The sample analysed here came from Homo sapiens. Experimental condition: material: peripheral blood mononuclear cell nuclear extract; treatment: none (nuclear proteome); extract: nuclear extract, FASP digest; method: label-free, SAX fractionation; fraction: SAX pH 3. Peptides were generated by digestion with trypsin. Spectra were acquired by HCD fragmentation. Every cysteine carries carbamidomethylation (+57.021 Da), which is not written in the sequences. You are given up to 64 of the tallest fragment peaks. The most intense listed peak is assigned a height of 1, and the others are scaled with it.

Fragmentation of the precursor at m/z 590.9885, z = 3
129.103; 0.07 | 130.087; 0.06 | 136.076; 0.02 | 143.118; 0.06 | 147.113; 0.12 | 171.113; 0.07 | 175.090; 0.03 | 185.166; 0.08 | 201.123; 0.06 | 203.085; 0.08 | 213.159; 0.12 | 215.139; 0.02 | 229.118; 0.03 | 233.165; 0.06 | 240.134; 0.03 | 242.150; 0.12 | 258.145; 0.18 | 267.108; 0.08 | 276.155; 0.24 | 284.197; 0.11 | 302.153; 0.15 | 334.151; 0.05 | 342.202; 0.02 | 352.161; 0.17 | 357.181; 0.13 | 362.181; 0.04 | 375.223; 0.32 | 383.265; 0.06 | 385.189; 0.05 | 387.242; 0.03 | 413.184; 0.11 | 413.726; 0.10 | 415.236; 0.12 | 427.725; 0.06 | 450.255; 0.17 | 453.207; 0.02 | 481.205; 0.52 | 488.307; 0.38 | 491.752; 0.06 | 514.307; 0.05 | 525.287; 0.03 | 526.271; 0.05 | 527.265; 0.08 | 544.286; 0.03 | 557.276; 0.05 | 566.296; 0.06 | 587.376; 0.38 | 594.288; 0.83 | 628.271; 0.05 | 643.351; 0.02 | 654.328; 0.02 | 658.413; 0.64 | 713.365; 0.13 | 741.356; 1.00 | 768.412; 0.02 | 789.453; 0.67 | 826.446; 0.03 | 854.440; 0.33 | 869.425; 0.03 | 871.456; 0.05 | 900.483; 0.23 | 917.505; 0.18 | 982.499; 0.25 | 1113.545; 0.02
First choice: DVHELFLQMAVLVEK, probability 0.99
PTMs: none
Mass error: +2.9 ppm
Explained intensity: 89%
Protein match: Syntaxin-11 (STX11, O75558)
Position in protein: 223-237
Interpreted peaks:
mz,ion
129.103,y_1-H2O
130.087,y_1-NH3
143.118,internal-AV-CO
147.113,y_1
171.113,internal-AV
175.090,internal-MA-CO
185.166,internal-VL-CO
201.123,internal-VE-CO
203.085,internal-MA
213.159,internal-VL
229.118,internal-VE
242.150,internal-LQ
258.145,y_2-H2O
267.108,internal-HE
276.155,y_2
284.197,internal-AVL
302.153,internal-MAV
334.151,b_3-H2O
342.202,internal-LVE
352.161,b_3
375.223,y_3
383.265,internal-AVLV
415.236,internal-MAVL
427.725,b_7^2+
450.255,y_8-H2O^2+
453.207,a_4
481.205,b_4
488.307,y_4
491.752,b_8^2+
557.276,b_9^2+
566.296,a_5
587.376,y_5
594.288,b_5
658.413,y_6
713.365,a_6
741.356,b_6
789.453,y_7
826.446,a_7
854.440,b_7
900.483,y_8-NH3
917.505,y_8
982.499,b_8
1113.545,b_9